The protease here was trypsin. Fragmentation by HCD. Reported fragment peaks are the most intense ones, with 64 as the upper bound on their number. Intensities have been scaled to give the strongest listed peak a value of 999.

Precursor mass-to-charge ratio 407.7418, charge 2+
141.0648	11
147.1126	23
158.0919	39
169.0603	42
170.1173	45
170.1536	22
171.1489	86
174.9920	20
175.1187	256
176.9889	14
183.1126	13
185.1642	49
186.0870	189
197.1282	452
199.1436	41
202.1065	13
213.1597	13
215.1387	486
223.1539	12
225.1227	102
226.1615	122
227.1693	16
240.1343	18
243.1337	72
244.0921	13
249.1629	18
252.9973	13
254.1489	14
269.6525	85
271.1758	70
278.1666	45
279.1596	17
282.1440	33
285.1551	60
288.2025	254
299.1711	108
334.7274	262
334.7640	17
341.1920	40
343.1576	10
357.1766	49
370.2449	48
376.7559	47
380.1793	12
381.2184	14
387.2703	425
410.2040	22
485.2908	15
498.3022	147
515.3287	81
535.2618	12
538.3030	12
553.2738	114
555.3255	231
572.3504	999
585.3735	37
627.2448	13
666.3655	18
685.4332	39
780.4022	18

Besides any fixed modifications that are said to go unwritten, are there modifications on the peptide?
Negative.

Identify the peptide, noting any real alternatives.
EIGQVLR (confident)

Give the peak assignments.
572.3504 y5+ | 215.1387 a2+ | 387.2703 y3+ | 175.1187 y1+ | 288.2025 y2+ | 555.3255 y5-NH3+ | 186.0870 int(GQ) | 498.3022 y4-NH3+ | 299.1711 int(IGQ) | 225.1227 b2-H2O+ | 515.3287 y4+ | 243.1337 b2+ | 271.1758 y2-NH3+ | 285.1551 int(GQV) | 185.1642 int(VL-CO) | 370.2449 y3-NH3+ | 278.1666 y5-NH3++ | 158.0919 y1-NH3+ | 685.4332 y6+ | 282.1440 b3-H2O+ | 410.2040 b4-H2O+ | 213.1597 int(VL)

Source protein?
RNA polymerase sigma factor (AZI87_04015, A0A162GL86, Bdellovibrio bacteriovorus), residues 222 to 228; it is shared, with other genes numbering 3.

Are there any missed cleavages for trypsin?
Zero missed sites.

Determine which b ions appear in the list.
b2.

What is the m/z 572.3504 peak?
Ion: y5+. m/z: 572.3504. Corresponds to the last 5 residues (GQVLR), charge 1+.